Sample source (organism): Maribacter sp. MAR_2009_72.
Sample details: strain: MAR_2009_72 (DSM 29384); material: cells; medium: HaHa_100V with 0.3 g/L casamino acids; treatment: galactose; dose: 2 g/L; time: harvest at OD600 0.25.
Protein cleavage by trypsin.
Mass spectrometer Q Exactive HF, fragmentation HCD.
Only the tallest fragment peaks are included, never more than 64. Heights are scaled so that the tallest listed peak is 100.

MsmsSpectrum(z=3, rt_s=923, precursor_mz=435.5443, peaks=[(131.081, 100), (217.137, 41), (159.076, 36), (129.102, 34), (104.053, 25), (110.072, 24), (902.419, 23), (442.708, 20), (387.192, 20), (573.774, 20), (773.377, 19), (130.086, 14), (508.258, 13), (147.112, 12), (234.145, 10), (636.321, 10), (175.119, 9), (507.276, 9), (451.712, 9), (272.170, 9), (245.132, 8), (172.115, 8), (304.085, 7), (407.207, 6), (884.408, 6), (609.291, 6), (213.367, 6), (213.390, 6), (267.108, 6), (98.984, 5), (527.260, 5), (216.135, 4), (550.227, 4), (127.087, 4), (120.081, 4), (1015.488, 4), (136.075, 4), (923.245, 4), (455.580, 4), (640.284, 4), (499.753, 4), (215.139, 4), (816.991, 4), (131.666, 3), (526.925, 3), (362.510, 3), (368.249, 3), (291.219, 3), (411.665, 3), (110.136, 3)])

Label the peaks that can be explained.
147.112 y1
234.145 y2
507.276 y5
636.321 y6
773.377 y7
387.192 y7^2+
902.419 y8
451.712 y8^2+
1015.488 y9
508.258 y9^2+
573.774 y10^2+
609.291 y11^2+
159.076 b2
129.102 y1-H2O
130.086 y1-NH3
216.135 y2-H2O
884.408 y8-H2O
442.708 y8-H2O^2+
131.081 a2
217.137 int(MI-CO)
245.132 int(MI)
267.108 int(EH)
104.053 Imm-M
110.072 Imm-H

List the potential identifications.
SAMIEHEATTSK (99%)

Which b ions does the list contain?
b2.

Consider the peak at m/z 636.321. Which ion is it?
The peak at m/z 636.321 is assigned to y6, which represents the last 6 residues (EATTSK), charge 1+.

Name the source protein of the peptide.
Iron-regulated ABC transporter membrane component SufB (SAMN05192540_1272, A0A1H4LEL1, Maribacter dokdonensis), residues 414 to 425.